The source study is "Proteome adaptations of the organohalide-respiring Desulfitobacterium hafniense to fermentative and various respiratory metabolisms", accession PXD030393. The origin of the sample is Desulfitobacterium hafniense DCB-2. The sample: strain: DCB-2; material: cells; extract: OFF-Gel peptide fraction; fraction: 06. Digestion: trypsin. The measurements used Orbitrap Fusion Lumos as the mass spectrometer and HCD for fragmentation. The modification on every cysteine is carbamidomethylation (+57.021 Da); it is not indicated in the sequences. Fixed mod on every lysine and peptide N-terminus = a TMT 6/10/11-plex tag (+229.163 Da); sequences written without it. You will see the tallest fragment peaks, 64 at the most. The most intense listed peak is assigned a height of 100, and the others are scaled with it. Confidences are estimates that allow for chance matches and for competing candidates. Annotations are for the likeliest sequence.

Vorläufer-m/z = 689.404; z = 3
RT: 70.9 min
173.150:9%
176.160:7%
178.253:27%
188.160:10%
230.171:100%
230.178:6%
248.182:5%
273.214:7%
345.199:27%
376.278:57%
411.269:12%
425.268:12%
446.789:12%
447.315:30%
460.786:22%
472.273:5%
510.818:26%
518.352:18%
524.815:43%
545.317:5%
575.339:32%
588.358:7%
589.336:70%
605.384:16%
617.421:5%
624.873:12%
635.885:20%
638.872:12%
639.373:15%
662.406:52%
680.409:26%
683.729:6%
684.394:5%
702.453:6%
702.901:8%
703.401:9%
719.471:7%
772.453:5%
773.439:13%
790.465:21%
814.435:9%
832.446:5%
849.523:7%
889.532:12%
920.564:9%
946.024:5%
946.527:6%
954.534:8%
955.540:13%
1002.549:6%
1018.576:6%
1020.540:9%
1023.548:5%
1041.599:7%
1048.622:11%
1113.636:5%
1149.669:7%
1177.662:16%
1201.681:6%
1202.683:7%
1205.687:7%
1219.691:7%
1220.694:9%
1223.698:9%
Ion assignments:
y1 +K 376.28
y2 +A 447.32
y3 +A 518.35
y4 +S 605.38
y5 +G 662.41
y6 +Q 790.47
y7 +V 889.53
y8 +E 1018.58
b1 +D 345.20
b2 +K 702.45
b3 +F 849.52
b3 2+ 425.27
b4 +A 920.56
b4 2+ 460.79
b5 +Q 1048.62
b5 2+ 524.82
b6 +E 1177.66
b6 2+ 589.34
b7 2+ +V 638.87
b8 2+ +Q 702.90
y4-NH3 588.36
y6-H2O 772.45
y6-NH3 773.44
a6 1149.67
precursor-NH3 3+ 683.73
whole tag 230.17
b7 2+ 13C 639.37
b8 2+ 13C 703.40
First choice: DKFAQEVQGSAAK - 99%
Modifications: only the fixed ones; Formula: C83[13C]12H155N20[15N]3O27; Theoretical neutral mass: 2065.1776 Da; Share of listed intensity explained: 63%; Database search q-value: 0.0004; Protein: Band 7 protein (Dhaf_3314, B8G2I2); Residues: 159-171; Neutral mass: 2065.190 Da